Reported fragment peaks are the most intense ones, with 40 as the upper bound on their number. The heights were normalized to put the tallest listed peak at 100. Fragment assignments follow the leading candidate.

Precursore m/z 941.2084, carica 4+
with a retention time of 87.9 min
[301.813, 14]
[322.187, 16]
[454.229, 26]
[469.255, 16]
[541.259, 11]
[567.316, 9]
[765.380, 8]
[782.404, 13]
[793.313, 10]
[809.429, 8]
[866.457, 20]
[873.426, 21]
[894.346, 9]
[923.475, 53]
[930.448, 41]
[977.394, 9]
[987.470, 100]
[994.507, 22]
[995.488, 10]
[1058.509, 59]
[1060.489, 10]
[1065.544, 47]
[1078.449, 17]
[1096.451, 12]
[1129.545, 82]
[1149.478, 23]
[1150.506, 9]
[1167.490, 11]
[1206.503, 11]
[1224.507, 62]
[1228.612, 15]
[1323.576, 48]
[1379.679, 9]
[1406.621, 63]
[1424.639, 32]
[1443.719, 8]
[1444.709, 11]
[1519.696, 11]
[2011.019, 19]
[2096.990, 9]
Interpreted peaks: y2 (322.187); y3 (469.255); y7 (873.426); y8 (930.448); y9 (987.470); y10 (1058.509); y11 (1129.545); y12 (1228.612); y14 (1443.719); b6 (793.313); b9 (1096.451); b10 (1167.490); b11 (1224.507); b12 (1323.576); b13 (1424.639); y7-CH4SO (809.429); y9-CH4SO (923.475); y10-CH4SO (994.507); y11-CH4SO (1065.544); b8-H2O (977.394); b9-H2O (1078.449); b10-H2O (1149.478); b11-H2O (1206.503); b13-H2O (1406.621); b14-H2O (1519.696); int(PQLD) (454.229); int(PQLDI) (567.316); y14 13C (1444.709)
What it could be:
- YDHTFETTTAGVTIQSPQLDINTVAAGGGSM(+15.99)LFFR (prob. 0.90)
Modified residues: oxidation on M31 | Molecular formula: C166H253N43O55S | Calculated monoisotopic mass: 3760.8043 Da | Mass error: +0.1 ppm | Explained intensity: 86% | From protein: 5-oxoprolinase (SMACR_03136, A0A8S8ZXX1) | Location: 360-394 | Protein's organism: Sordaria macrospora | Observed mass: 3760.804 Da | Stretches of unproven order: Y1-E6, I14-I21, N22-T23, G29-L32, F34-R35

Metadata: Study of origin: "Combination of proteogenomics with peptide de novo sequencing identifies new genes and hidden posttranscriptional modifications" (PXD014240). The sample is from Sordaria macrospora. Sample details: strain: R19027 (wild type); genotype: wild type; genome: PRJNA391581; material: mycelium; time: 7 days; medium: BMM liquid medium; method: trypsin digestion, pH 8. Proteolysis: trypsin.